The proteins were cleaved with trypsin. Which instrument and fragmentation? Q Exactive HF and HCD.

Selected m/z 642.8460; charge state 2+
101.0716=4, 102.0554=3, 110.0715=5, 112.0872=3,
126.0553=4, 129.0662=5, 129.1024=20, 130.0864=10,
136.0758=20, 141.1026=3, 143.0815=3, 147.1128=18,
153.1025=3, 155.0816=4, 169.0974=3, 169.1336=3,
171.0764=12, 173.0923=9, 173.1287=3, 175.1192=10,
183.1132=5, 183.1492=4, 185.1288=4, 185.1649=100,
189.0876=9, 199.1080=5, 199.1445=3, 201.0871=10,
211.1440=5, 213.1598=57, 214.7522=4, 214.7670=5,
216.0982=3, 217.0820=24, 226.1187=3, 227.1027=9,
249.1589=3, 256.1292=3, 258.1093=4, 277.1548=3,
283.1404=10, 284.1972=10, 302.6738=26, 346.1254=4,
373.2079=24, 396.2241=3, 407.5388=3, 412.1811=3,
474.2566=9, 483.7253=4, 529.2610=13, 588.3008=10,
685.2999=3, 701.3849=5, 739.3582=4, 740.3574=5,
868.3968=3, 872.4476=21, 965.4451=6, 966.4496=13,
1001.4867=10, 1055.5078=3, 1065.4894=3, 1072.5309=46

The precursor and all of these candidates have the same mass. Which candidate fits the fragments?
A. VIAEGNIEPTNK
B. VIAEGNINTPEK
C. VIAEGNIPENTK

Answer: B
Matched fragment ions of the b and y series: 8 for A, 10 for B and 8 for C.

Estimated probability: 99%
Annotated peaks: 102.06 (E immonium); 129.10 (y1-18); 130.09 (y1-17); 147.11 (y1); 173.09 (internal-AE-28); 185.13 (internal-IA); 185.16 (a2); 199.11 (internal-TP); 201.09 (internal-AE); 213.16 (b2); 216.10 (internal-NT); 227.10 (internal-PE); 258.11 (internal-AEG); 284.20 (b3); 373.21 (y3); 474.26 (y4); 588.30 (y5); 701.38 (y6); 872.45 (y8); 1001.49 (y9); 1055.51 (y10-17); 1072.53 (y10)